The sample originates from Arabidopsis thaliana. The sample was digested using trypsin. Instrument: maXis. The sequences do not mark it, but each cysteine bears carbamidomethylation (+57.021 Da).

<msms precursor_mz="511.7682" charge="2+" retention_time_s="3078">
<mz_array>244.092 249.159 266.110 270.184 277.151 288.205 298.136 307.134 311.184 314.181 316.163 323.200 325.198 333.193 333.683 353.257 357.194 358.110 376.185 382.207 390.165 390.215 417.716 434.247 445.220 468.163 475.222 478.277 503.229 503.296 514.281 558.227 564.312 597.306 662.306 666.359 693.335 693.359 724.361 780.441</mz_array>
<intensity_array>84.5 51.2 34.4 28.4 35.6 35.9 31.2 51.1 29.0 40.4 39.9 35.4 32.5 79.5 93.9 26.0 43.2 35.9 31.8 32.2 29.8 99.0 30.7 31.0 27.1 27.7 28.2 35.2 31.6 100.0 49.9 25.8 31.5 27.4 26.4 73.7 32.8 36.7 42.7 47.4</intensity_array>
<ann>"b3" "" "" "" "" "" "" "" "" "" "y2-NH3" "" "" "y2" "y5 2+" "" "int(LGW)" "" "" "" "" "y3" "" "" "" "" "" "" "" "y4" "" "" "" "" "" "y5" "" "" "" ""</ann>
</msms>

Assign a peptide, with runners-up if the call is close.
DGALYLGWK 0.98